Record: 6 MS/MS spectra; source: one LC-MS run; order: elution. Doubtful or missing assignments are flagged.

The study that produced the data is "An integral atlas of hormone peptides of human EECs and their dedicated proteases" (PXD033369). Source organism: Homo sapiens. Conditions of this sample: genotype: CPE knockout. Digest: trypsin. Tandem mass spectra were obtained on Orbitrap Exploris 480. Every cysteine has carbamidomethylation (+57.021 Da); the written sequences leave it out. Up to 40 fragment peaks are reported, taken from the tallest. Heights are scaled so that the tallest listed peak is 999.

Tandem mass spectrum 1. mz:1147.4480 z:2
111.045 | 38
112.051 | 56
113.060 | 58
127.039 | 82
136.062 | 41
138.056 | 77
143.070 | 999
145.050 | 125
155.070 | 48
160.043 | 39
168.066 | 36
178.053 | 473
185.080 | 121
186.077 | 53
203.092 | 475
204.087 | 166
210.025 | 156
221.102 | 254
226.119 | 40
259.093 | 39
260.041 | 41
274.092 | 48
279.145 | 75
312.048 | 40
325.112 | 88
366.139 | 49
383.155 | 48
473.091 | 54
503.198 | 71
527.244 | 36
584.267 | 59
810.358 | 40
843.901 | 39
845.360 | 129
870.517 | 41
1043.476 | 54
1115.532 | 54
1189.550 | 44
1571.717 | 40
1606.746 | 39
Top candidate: unidentified

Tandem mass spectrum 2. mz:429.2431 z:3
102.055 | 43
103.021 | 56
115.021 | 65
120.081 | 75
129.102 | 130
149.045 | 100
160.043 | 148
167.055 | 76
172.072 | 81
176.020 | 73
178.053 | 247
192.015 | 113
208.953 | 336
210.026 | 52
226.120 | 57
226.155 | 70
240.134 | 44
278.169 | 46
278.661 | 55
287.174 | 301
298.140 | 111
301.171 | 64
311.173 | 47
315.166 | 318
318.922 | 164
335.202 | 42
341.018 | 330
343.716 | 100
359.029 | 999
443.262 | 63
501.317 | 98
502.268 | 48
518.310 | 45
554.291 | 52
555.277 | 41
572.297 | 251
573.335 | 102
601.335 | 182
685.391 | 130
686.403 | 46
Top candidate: VMLKEIYHPR (0.45)
Explained peaks:
102.055 | 43 = immonium E
103.021 | 56 = ?
115.021 | 65 = ?
120.081 | 75 = ?
129.102 | 130 = ?
149.045 | 100 = ?
160.043 | 148 = ?
167.055 | 76 = ?
172.072 | 81 = ?
176.020 | 73 = ?
178.053 | 247 = ?
192.015 | 113 = ?
208.953 | 336 = ?
210.026 | 52 = ?
226.120 | 57 = ?
226.155 | 70 = ?
240.134 | 44 = ?
278.169 | 46 = ?
278.661 | 55 = ?
287.174 | 301 = ?
298.140 | 111 = ?
301.171 | 64 = b5++
311.173 | 47 = ?
315.166 | 318 = ?
318.922 | 164 = ?
335.202 | 42 = ?
341.018 | 330 = ?
343.716 | 100 = ?
359.029 | 999 = ?
443.262 | 63 = ?
501.317 | 98 = ?
502.268 | 48 = ?
518.310 | 45 = ?
554.291 | 52 = ?
555.277 | 41 = y4-NH3
572.297 | 251 = y4
573.335 | 102 = ?
601.335 | 182 = b5
685.391 | 130 = y5
686.403 | 46 = ?

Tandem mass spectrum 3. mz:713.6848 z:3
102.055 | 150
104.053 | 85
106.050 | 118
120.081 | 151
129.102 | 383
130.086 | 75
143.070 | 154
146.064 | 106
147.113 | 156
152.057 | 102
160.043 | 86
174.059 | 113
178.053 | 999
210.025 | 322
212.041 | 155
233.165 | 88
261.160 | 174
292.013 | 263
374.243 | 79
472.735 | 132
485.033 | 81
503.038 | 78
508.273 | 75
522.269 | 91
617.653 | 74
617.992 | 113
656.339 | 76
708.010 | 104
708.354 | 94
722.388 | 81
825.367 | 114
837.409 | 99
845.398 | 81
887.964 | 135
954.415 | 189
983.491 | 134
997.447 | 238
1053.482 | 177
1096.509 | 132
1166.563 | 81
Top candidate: [Acetyl]-MDSQGRKVVVCDNGTGFVK (0.90)
Explained peaks:
102.055 | 150 = ?
104.053 | 85 = immonium M
106.050 | 118 = ?
120.081 | 151 = immonium F
129.102 | 383 = y1-H2O
130.086 | 75 = y1-NH3
143.070 | 154 = ?
146.064 | 106 = a1
147.113 | 156 = y1
152.057 | 102 = ?
160.043 | 86 = ?
174.059 | 113 = b1
178.053 | 999 = ?
210.025 | 322 = ?
212.041 | 155 = ?
233.165 | 88 = ?
261.160 | 174 = ?
292.013 | 263 = ?
374.243 | 79 = ?
472.735 | 132 = b8++
485.033 | 81 = ?
503.038 | 78 = ?
508.273 | 75 = ?
522.269 | 91 = b9++
617.653 | 74 = y17+++
617.992 | 113 = y17+++ 13C
656.339 | 76 = ?
708.010 | 104 = precursor-NH3+++
708.354 | 94 = ?
722.388 | 81 = y7
825.367 | 114 = ?
837.409 | 99 = y8
845.398 | 81 = b7
887.964 | 135 = ?
954.415 | 189 = ?
983.491 | 134 = y18++
997.447 | 238 = y9
1053.482 | 177 = ?
1096.509 | 132 = y10
1166.563 | 81 = ?

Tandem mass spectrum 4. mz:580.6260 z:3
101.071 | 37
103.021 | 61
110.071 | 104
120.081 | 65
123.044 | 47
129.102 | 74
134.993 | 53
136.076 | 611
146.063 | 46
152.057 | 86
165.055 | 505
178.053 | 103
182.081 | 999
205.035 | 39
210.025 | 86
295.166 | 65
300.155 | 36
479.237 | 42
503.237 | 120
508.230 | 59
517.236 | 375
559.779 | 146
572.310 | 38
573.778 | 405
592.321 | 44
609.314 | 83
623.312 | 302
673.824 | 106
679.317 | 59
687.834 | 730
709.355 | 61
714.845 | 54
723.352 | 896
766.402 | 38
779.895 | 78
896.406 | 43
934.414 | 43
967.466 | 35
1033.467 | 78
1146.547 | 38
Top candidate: no reliable match

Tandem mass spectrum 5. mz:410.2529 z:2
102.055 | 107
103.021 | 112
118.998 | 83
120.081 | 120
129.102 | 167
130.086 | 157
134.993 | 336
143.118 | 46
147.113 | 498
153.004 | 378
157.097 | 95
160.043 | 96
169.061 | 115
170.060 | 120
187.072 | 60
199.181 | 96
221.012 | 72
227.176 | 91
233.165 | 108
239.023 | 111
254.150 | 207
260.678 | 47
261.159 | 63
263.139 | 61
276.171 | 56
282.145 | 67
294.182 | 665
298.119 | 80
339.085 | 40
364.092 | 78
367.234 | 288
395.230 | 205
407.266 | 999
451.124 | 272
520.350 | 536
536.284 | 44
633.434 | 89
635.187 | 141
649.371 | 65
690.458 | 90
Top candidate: EGIILFK (0.99)
Explained peaks:
102.055 | 107 = a1
103.021 | 112 = ?
118.998 | 83 = ?
120.081 | 120 = immonium F
129.102 | 167 = y1-H2O
130.086 | 157 = y1-NH3
134.993 | 336 = ?
143.118 | 46 = ?
147.113 | 498 = y1
153.004 | 378 = ?
157.097 | 95 = ?
160.043 | 96 = ?
169.061 | 115 = b2-H2O
170.060 | 120 = ?
187.072 | 60 = b2
199.181 | 96 = internal II-CO
221.012 | 72 = ?
227.176 | 91 = internal II
233.165 | 108 = internal LF-CO
239.023 | 111 = ?
254.150 | 207 = ?
260.678 | 47 = y4++
261.159 | 63 = internal LF
263.139 | 61 = ?
276.171 | 56 = y2-H2O
282.145 | 67 = b3-H2O
294.182 | 665 = y2
298.119 | 80 = ?
339.085 | 40 = ?
364.092 | 78 = ?
367.234 | 288 = ?
395.230 | 205 = b4-H2O
407.266 | 999 = y3
451.124 | 272 = ?
520.350 | 536 = y4
536.284 | 44 = ?
633.434 | 89 = y5
635.187 | 141 = ?
649.371 | 65 = ?
690.458 | 90 = y6

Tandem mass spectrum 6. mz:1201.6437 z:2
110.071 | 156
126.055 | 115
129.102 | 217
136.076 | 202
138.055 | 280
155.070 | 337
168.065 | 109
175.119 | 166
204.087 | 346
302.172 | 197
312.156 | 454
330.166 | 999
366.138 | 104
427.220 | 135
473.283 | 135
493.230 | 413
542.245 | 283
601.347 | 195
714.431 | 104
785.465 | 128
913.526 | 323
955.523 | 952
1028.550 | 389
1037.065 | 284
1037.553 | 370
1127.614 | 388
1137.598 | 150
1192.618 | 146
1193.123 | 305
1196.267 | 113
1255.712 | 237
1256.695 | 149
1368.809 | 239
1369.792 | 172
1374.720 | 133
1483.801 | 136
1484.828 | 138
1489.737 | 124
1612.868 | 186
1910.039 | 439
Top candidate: [Acetyl]-SSLYPSLEDLKVDQAIQAQVR (0.99)
Explained peaks:
110.071 | 156 = ?
126.055 | 115 = ?
129.102 | 217 = ?
136.076 | 202 = immonium Y
138.055 | 280 = ?
155.070 | 337 = ?
168.065 | 109 = ?
175.119 | 166 = y1
204.087 | 346 = ?
302.172 | 197 = a3
312.156 | 454 = b3-H2O
330.166 | 999 = b3
366.138 | 104 = ?
427.220 | 135 = internal PSLE
473.283 | 135 = y4
493.230 | 413 = b4
542.245 | 283 = internal PSLED
601.347 | 195 = y5
714.431 | 104 = y6
785.465 | 128 = y7
913.526 | 323 = y8
955.523 | 952 = y17++
1028.550 | 389 = y9
1037.065 | 284 = y18++
1037.553 | 370 = ?
1127.614 | 388 = y10
1137.598 | 150 = ?
1192.618 | 146 = precursor-H2O++
1193.123 | 305 = precursor-NH3++
1196.267 | 113 = ?
1255.712 | 237 = y11
1256.695 | 149 = ?
1368.809 | 239 = y12
1369.792 | 172 = ?
1374.720 | 133 = b12
1483.801 | 136 = ?
1484.828 | 138 = ?
1489.737 | 124 = b13
1612.868 | 186 = y14
1910.039 | 439 = y17